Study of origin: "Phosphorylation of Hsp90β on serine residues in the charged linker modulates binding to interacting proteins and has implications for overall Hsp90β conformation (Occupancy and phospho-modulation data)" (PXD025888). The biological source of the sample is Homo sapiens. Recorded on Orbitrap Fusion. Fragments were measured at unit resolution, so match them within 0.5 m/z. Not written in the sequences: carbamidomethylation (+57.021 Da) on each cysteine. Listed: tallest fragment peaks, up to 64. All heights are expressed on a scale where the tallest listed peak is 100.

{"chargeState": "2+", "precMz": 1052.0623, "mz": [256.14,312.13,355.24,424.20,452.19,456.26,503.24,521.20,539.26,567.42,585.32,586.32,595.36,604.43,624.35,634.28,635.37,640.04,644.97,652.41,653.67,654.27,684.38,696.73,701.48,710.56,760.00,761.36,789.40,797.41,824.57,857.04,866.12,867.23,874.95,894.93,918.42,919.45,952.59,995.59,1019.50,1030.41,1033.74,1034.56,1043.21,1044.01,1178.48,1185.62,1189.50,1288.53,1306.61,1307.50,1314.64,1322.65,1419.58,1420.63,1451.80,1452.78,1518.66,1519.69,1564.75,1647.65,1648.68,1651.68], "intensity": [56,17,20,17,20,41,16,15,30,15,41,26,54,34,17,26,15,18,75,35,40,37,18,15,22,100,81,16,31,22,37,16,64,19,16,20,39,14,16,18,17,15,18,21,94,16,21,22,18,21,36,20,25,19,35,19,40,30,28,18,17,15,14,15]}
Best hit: LSGGHSLHETSTVLVETVTK[Label:13C(6)15N(2)] [99%]
Modified residues: a heavy SILAC label on K20
Monoisotopic mass: 2102.1099 Da
Bonds covered: 15 of 19
Protein: Filamin-C (FLNC, Q14315)
Location: 2597-2616
Residues whose order the peaks leave open: S2-G4, S11-T12, T19-K20
Identified fragments:
y2 256.14
y3 355.24
a5 424.20
b5 452.19
y4 456.26
b6-H2O 521.20
b6 539.26
y5 585.32
b12^2+ 604.43
a7 624.35
b7-H2O 634.28
b7 652.41
b13^2+ 654.27
y6 684.38
b14^2+ 710.56
b15^2+ 760.00
a8 761.36
b8 789.40
y7 797.41
b16^2+ 824.57
b17^2+ 874.95
y16^2+ 894.93
b9 918.42
b9 13C 919.45
y19^2+ 995.59
b10 1019.50
precursor-H2O^2+ 1043.21
y11 1185.62
b12-H2O 1189.50
b13-H2O 1288.53
b13 1306.61
b13 13C 1307.50
y12 1314.64
b14 1419.58
b14 13C 1420.63
y13 1451.80
y13 13C 1452.78
b15 1518.66
b15 13C 1519.69
y14 1564.75